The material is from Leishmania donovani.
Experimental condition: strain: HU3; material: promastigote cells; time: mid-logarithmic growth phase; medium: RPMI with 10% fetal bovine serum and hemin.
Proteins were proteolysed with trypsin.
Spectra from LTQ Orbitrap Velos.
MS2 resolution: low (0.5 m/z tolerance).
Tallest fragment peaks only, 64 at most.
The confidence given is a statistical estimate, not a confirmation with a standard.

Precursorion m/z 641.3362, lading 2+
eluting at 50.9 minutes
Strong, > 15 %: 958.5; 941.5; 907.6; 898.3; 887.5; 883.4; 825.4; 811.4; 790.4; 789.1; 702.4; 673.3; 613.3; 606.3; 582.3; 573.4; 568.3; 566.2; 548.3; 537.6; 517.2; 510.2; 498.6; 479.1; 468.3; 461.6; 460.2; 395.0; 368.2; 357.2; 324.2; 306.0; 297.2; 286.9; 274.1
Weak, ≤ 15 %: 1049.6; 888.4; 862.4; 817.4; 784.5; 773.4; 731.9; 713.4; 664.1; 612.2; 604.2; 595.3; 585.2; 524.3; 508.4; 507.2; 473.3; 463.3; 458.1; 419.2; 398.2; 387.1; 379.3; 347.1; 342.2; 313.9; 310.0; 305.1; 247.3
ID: SVHANAEGLEVR (0.99)
Bonds covered: 7 of 11
Residues whose order the peaks leave open: S1-V2, G8-E10, V11-R12
Ions assigned:
  274.1 y(2)
  573.4 y(5)
  702.4 y(6)
  773.4 y(7)
  887.5 y(8)
  958.5 y(9)
  548.3 y(10)^2
  324.2 b(3)
  395.0 b(4)
  941.5 y(9)-17
  862.4 b(9)-17
  888.4 y(8) 13C